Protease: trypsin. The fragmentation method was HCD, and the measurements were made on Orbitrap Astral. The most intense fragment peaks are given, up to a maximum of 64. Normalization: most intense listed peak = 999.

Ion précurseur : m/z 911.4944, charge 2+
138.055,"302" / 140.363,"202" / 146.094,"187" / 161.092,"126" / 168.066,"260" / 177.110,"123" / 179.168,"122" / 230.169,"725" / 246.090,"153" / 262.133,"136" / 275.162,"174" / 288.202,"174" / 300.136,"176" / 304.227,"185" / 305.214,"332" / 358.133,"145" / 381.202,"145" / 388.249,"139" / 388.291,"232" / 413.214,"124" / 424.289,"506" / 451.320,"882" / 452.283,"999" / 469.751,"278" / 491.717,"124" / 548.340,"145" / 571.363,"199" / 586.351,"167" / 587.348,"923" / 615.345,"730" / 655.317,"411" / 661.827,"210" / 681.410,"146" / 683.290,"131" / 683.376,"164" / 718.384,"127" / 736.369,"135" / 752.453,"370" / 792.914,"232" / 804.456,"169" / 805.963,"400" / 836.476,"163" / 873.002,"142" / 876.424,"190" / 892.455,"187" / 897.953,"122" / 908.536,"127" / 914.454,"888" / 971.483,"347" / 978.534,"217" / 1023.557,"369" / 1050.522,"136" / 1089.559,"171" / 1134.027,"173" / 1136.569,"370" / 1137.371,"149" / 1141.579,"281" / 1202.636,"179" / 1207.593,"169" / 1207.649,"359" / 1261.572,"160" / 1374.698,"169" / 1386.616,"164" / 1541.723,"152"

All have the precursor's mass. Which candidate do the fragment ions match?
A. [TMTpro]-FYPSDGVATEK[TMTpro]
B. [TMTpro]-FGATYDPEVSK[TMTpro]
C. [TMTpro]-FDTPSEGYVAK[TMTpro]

Which one? A, [TMTpro]-FYPSDGVATEK[TMTpro]. The counts of b and y ions that match are 11 for A, 3 for B and 2 for C.

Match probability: 0.99
Annotation:
cleaved tag 305.214
a1 424.289
y1 451.320
b1 452.283
a2 587.348
b2 615.345
y3 681.410
y4 752.453
y6 908.536
b5 914.454
b6 971.483
y7 1023.557
b8 1141.579
y9 1207.649